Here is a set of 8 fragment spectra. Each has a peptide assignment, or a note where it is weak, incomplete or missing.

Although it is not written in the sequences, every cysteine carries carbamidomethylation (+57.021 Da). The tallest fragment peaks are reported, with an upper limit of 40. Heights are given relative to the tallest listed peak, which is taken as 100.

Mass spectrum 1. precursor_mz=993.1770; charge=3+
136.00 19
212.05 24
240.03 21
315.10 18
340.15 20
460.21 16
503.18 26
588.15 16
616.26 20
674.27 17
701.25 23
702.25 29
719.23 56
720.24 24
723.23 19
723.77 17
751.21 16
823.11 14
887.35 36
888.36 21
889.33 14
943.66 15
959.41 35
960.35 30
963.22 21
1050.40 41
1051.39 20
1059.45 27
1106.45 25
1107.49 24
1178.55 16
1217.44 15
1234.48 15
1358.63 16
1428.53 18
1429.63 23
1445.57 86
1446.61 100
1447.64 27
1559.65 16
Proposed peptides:
1. KLEGQYPAYQQLLPNQFTNQINVDR	90%
Modified residues: none; Source protein: DNA polymerase III, beta subunit (Tery_0008, Q11AE0); Residues: 64-88; Observed mass: 2976.509 Da; Order not shown by the fragments: K1-Y6, P7-A8, Q11-L13, P14-N15, T18-Q20, N22-R25
Ions assigned: 136.00 -> immonium Y, 503.18 -> y4, 616.26 -> y5, 701.25 -> b6-18 or b12-18^2, 702.25 -> b6-17, 719.23 -> b6, 720.24 -> b6 iso1, 723.23 -> y12^2, 887.35 -> b8, 888.36 -> b8 iso1, 959.41 -> y8, 1050.40 -> b9, 1051.39 -> b9 iso1, 1106.45 -> y9, 1178.55 -> b10, 1217.44 -> y10-17, 1234.48 -> y10, 1445.57 -> y12

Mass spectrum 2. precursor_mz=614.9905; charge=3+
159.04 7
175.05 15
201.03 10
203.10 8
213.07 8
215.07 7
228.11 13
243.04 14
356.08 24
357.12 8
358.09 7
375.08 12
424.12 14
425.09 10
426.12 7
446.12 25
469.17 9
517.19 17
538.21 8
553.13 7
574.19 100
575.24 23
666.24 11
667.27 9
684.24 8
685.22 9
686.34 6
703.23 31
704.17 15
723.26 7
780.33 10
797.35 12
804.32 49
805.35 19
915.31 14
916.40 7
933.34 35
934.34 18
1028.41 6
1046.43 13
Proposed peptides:
1. INQLQSLIETEGAAAER	99%
Modified residues: none; Source protein: Methyl-accepting chemotaxis sensory transducer with GAF sensor (Tery_0715, Q118C6); Residues: 88-104; Observed mass: 1841.950 Da; Order not shown by the fragments: I1-N2, Q5-S6, A15-E16
Ions assigned: 175.05 -> y1, 228.11 -> b2, 356.08 -> b3, 375.08 -> y3, 446.12 -> y4, 469.17 -> b4, 517.19 -> y5, 574.19 -> y6, 575.24 -> y6 iso1, 666.24 -> b6-18, 684.24 -> b6, 685.22 -> y7-18, 703.23 -> y7, 704.17 -> y7 iso1, 780.33 -> b7-17, 797.35 -> b7, 804.32 -> y8, 805.35 -> y8 iso1, 915.31 -> y9-18, 916.40 -> y9-18 iso1, 933.34 -> y9, 934.34 -> y9 iso1, 1028.41 -> y10-18, 1046.43 -> y10

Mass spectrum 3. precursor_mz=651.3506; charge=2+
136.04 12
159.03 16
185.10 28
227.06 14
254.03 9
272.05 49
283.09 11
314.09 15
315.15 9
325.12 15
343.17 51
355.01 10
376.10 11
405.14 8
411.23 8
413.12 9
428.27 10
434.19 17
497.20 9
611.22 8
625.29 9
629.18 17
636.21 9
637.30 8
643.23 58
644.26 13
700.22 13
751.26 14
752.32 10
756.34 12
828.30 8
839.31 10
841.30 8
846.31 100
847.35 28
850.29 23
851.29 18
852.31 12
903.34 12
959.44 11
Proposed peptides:
1. SALAIPTDVTDAK	99%
Modified residues: none; Source protein: Short-chain dehydrogenase/reductase SDR (Tery_3453, Q10YX9); Residues: 52-64; Observed mass: 1300.687 Da; Order not shown by the fragments: S1-A2, P6-V9, T10-K13
Ions assigned: 159.03 -> b2, 254.03 -> b3-18, 272.05 -> b3, 325.12 -> b4-18, 343.17 -> b4, 428.27 -> a5, 434.19 -> y4, 643.23 -> p-17^2, 751.26 -> b8-18, 828.30 -> y8-18, 846.31 -> y8, 847.35 -> y8 iso1, 959.44 -> y9

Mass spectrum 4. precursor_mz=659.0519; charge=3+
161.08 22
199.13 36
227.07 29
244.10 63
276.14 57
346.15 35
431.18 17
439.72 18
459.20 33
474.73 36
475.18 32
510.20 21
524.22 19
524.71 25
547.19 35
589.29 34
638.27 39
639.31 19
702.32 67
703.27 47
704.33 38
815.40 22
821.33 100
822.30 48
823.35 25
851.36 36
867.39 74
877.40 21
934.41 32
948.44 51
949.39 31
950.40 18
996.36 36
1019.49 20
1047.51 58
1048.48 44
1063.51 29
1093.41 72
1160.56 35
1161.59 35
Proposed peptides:
1. IPGIDRPAIGAVLPTM[Oxidation]IPK	60%
Observed mass: 1974.134 Da
Ions assigned: 227.07 -> y2-17, 244.10 -> y2, 589.29 -> y17^3, 702.32 -> y6, 815.40 -> y7, 1160.56 -> b12

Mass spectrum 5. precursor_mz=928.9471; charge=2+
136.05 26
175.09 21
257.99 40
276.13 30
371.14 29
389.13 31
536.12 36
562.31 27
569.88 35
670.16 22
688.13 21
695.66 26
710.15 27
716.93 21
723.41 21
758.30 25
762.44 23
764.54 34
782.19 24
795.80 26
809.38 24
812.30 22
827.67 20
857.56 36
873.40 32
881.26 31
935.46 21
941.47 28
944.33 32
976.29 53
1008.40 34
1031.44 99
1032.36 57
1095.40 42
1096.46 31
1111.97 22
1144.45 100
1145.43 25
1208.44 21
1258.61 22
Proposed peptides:
1. DYQELLSAQM[Oxidation]SWITR	99%
Modified residues: oxidation on M10; Source protein: 4-hydroxybenzoate brominase (decarboxylating) (Tery_3826, Q10Y04); Residues: 229-243; Observed mass: 1855.880 Da; Order not shown by the fragments: D1-E4, A8-Q9, M10-W12
Ions assigned: 136.05 -> immonium Y, 175.09 -> y1, 276.13 -> y2, 371.14 -> y3-18, 389.13 -> y3, 536.12 -> b4, 716.93 -> y12-18^2, 762.44 -> b6, 809.38 -> y6, 1008.40 -> y8, 1031.44 -> b9-17, 1032.36 -> b9-17 iso1, 1095.40 -> y9, 1096.46 -> y9 iso1, 1208.44 -> y10

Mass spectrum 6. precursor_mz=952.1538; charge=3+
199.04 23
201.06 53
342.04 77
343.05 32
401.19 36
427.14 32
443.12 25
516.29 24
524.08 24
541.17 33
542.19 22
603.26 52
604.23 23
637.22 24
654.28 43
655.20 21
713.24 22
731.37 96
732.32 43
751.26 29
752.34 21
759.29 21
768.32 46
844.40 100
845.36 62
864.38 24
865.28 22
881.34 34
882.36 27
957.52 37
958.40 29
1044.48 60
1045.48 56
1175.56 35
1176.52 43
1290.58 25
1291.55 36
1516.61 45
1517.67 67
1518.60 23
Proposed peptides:
1. EVPSLENLNIQTPEDMSLLQSDLLR	98%
Modified residues: none; Source protein: Vesicle-fusing ATPase (Tery_2337, Q112L7); Residues: 327-351; Observed mass: 2853.440 Da; Order not shown by the fragments: E1-T12, P13-E14, L23-R25
Ions assigned: 201.06 -> a2, 401.19 -> y3, 516.29 -> y4, 603.26 -> y5, 604.23 -> y5 iso1, 637.22 -> b6-18, 713.24 -> y6-18, 731.37 -> y6, 732.32 -> y6 iso1, 751.26 -> b7-18, 759.29 -> y13^2, 844.40 -> y7, 845.36 -> y7 iso1, 864.38 -> b8-18 or y15-18^2, 957.52 -> y8, 1044.48 -> y9, 1175.56 -> y10, 1290.58 -> y11, 1516.61 -> y13

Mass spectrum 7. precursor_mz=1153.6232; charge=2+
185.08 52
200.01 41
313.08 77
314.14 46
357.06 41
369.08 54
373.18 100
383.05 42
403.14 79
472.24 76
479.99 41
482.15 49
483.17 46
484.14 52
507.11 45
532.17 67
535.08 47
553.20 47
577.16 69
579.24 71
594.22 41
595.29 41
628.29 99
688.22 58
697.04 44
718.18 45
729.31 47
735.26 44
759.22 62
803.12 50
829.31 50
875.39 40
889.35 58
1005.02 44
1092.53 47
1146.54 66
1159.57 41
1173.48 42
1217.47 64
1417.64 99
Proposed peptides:
1. AIQLDANYAEAYQNLGVVLLK	90%
Modified residues: none; Source protein: Glycosyl transferase, family 2 (Tery_3371, Q10Z51); Residues: 336-356; Observed mass: 2305.232 Da; Order not shown by the fragments: A1-I2, L4-Y8, A9-E10, Y12-L15, G16-V17, L19-K21
Ions assigned: 185.08 -> b2, 313.08 -> b3, 373.18 -> y3, 472.24 -> y4, 594.22 -> b6-18, 628.29 -> y6, 889.35 -> b8, 1146.54 -> y10, 1217.47 -> y11, 1417.64 -> y13

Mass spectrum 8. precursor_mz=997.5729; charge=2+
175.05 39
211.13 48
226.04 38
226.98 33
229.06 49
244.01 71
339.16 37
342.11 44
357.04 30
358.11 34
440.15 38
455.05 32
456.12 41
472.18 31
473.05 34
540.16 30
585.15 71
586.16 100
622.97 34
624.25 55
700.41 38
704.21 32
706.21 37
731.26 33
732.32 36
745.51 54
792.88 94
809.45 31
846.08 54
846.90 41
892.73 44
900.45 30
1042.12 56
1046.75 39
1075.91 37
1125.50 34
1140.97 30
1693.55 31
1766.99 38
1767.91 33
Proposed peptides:
1. ARPQIAQLSELGLVELTR	60%
Observed mass: 1993.131 Da
Ions assigned: 175.05 -> y1, 211.13 -> b2-17, 900.45 -> y8, 1766.99 -> y16, 1767.91 -> y16 iso1

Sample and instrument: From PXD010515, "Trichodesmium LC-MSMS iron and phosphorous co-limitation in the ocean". Origin (species): Trichodesmium erythraeum IMS101. Sample conditions: strain: IMS101. Proteins were cut into peptides with trypsin. Instrument of acquisition: Orbitrap Fusion. The fragment scans are low resolution (about ±0.5 m/z).